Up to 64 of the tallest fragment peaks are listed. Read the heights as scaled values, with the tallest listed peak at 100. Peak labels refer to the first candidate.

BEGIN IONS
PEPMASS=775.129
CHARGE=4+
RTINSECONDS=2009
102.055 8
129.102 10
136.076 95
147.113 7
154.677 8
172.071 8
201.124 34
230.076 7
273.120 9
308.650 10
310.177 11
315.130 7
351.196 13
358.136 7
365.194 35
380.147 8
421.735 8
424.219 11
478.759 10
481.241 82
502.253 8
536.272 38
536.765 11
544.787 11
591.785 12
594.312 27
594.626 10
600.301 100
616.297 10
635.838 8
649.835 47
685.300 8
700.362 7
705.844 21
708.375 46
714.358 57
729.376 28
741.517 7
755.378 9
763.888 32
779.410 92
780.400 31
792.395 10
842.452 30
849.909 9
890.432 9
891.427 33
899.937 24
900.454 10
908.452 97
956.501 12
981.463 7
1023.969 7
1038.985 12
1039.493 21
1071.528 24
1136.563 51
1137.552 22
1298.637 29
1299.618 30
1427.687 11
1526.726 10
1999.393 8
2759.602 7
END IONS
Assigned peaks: 147.11 (y1), 310.18 (y2), 424.22 (y3), 481.24 (y4), 708.38 (y6), 779.41 (y7), 908.45 (y8), 1136.56 (y10), 1299.62 (y11), 365.19 (b3), 502.25 (b4), 616.30 (b5), 308.65 (b5^2+), 729.38 (b6), 842.45 (b7), 421.74 (b7^2+), 956.50 (b8), 478.76 (b8^2+), 1071.53 (b9), 536.27 (b9^2+), 600.30 (b10^2+), 1298.64 (b11), 649.84 (b11^2+), 1427.69 (b12), 714.36 (b12^2+), 763.89 (b13^2+), 792.40 (b14^2+), 899.94 (b16^2+), 981.46 (b17^2+), 1038.99 (b18^2+), 129.10 (y1-H2O), 890.43 (y8-H2O), 891.43 (y8-NH3), 591.79 (b10-NH3^2+), 705.84 (b12-NH3^2+), 755.38 (b13-NH3^2+), 172.07 (int(GN)), 230.08 (int(ND)), 273.12 (int(GNT)), 315.13 (int(EAN)), 358.14 (int(NDQ)), 380.15 (int(TYD)), 102.06 (immonium E), 136.08 (immonium Y), 1039.49 (b18^2+ isotope)
Candidate: VHQHNILNDQVEVGNTYDIEANIGNYK (99%)
Elemental formula: C134H205N39O46
Calculated monoisotopic mass: 3096.4901 Da
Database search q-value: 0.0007
Source protein: Major allergen Cr-PI (D3JUE9)
Neutral mass: 3096.487 Da
Stretches of unproven order: V1-Q3, N15-T16, N22-I23

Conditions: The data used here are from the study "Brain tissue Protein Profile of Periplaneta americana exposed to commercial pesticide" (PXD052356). The biological material was derived from Periplaneta americana. Sample details: material: brain tissue; treatment: commercial pesticide (Laxman Rekha). The sample was digested using trypsin. Mass spectrometer Q Exactive, fragmentation HCD.